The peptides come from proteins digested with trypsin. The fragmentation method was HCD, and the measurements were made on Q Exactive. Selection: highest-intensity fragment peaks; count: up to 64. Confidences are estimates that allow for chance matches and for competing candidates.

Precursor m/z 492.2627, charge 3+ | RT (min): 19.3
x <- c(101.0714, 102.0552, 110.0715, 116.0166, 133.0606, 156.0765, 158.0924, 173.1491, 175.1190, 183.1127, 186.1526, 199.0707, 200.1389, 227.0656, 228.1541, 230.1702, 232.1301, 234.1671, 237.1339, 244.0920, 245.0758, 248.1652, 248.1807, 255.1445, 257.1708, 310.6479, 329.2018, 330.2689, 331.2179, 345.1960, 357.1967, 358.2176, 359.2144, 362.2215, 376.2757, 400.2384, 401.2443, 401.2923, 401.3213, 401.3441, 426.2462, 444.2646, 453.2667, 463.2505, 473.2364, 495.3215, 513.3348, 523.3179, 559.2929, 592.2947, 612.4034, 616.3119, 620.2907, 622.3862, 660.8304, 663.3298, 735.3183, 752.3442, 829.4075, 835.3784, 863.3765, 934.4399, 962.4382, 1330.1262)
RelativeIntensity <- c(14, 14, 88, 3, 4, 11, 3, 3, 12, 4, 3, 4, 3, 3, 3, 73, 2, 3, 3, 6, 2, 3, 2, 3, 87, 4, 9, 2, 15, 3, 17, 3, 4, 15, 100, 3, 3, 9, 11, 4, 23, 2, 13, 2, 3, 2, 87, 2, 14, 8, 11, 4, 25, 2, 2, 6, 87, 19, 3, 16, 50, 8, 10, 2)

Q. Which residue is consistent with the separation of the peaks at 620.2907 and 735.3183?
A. A difference of 115.0276 is observed; it matches aspartate (D), residue mass 115.0269.

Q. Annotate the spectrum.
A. 376.2757 y1, 513.3348 y2, 257.1708 y2++, 612.4034 y3, 331.2179 b1, 620.2907 b3, 735.3183 b4, 863.3765 b5, 962.4382 b6, 495.3215 y2-H2O, 362.2215 y4-NH3++, 473.2364 b2-H2O, 463.2505 a2, 592.2947 a3, 835.3784 a5, 227.0656 int. ED-H2O, 237.1339 int. VH, 244.0920 int. DQ, 245.0758 int. ED, 101.0714 Imm-Q, 102.0552 Imm-E, 110.0715 Imm-H, 230.1702 intact tag

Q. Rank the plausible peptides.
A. (+229.16)-TC(+57.02)EDQVHK(+229.16) (prob. 99%)

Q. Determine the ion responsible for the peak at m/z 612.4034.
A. The ion y3 gives the peak at m/z 612.4034; it corresponds to the last 3 residues (VHK), charge 1+.